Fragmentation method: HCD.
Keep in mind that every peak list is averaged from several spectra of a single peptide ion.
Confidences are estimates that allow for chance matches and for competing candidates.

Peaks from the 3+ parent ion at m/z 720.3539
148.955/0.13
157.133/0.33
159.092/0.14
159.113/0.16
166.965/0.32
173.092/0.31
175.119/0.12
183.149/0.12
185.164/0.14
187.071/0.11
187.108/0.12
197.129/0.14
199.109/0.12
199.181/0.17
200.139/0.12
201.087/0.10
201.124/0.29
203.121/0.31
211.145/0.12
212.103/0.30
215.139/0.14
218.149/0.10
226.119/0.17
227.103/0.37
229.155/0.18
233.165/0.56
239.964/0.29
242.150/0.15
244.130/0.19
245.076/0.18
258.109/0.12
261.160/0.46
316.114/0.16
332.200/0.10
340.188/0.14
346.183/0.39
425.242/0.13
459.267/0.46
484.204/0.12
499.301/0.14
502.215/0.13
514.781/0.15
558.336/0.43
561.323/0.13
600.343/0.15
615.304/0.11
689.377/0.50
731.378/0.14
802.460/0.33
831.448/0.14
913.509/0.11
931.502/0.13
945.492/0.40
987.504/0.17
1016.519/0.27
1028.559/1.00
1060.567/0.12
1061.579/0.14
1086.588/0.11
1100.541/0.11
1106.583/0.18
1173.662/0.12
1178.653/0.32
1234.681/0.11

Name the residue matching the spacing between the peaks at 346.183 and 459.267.
The distance between the peaks is 113.084, which fits the residue mass of leucine or isoleucine (L/I), 113.084.

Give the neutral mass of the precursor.
Computed: 2158.040 Da. Method: (m/z − 1.00728) × 3.

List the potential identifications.
SVDEAIAACGDVPEIMVIGGGR (99%)

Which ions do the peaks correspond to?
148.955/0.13 none
157.133/0.33 none
159.092/0.14 none
159.113/0.16 a2
166.965/0.32 none
173.092/0.31 none
175.119/0.12 y1
183.149/0.12 none
185.164/0.14 none
187.071/0.11 none
187.108/0.12 b2
197.129/0.14 none
199.109/0.12 none
199.181/0.17 none
200.139/0.12 none
201.087/0.10 none
201.124/0.29 none
203.121/0.31 none
211.145/0.12 none
212.103/0.30 none
215.139/0.14 none
218.149/0.10 none
226.119/0.17 none
227.103/0.37 none
229.155/0.18 none
233.165/0.56 none
239.964/0.29 none
242.150/0.15 none
244.130/0.19 none
245.076/0.18 none
258.109/0.12 none
261.160/0.46 none
316.114/0.16 internal DEA
332.200/0.10 none
340.188/0.14 internal PEI
346.183/0.39 y4
425.242/0.13 none
459.267/0.46 y5
484.204/0.12 b5-H2O
499.301/0.14 none
502.215/0.13 b5
514.781/0.15 y10^2+
558.336/0.43 y6
561.323/0.13 none
600.343/0.15 none
615.304/0.11 b6
689.377/0.50 y7
731.378/0.14 none
802.460/0.33 y8
831.448/0.14 none
913.509/0.11 none
931.502/0.13 y9
945.492/0.40 none
987.504/0.17 none
1016.519/0.27 none
1028.559/1.00 y10
1060.567/0.12 none
1061.579/0.14 none
1086.588/0.11 none
1100.541/0.11 none
1106.583/0.18 none
1173.662/0.12 none
1178.653/0.32 none
1234.681/0.11 none

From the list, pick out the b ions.
b2, b5 and b6.

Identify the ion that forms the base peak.
The identity of the m/z 1028.559 peak is y10: the last 10 residues (PEIMVIGGGR), charge 1+.

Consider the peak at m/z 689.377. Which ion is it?
The peak at m/z 689.377 is the ion y7, which here means the last 7 residues (MVIGGGR), charge 1+.

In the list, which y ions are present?
y1, y4, y5, y6, y7, y8, y9 and y10.